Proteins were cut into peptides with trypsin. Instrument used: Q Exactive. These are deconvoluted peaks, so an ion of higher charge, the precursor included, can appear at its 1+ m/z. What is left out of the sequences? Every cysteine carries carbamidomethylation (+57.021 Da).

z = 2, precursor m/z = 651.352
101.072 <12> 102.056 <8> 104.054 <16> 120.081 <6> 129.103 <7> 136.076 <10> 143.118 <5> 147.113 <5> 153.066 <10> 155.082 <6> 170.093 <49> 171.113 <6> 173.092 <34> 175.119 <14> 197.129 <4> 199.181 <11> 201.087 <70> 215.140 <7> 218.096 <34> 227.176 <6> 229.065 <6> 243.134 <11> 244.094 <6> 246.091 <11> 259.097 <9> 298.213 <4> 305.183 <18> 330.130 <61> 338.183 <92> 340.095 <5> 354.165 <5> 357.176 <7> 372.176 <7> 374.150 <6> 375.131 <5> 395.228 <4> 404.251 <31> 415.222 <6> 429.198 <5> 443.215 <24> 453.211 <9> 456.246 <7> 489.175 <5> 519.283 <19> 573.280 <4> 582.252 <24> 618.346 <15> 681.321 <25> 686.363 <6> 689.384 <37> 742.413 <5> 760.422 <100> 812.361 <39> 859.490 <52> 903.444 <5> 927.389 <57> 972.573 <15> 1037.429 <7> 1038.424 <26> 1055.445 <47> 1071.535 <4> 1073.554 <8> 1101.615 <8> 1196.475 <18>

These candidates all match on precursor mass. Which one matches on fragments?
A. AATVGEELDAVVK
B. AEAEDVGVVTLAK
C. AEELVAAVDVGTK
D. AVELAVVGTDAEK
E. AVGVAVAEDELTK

C - AEELVAAVDVGTK. Matched b and y ions per candidate: 1 for A, 3 for B, 13 for C, 2 for D and 2 for E.

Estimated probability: 99%
Fragment matches: y8 = 760.422, b2 = 201.087, b3 = 330.130, y9 = 859.490, y7 = 689.384, a2 = 173.092, y4 = 404.251, b4 = 443.215, y5 = 519.283, y3 = 305.183, y10 = 972.573, y6 = 618.346, internal EL = 243.134, imm(E) = 102.056, y11 = 1101.615, internal EL-CO = 215.140, internal EEL = 372.176, y1-H2O = 129.103, internal AAVD = 357.176, a4 = 415.222, internal VA = 171.113, internal VA-CO = 143.118, y1 = 147.113, y8-H2O = 742.413, internal EEL-H2O = 354.165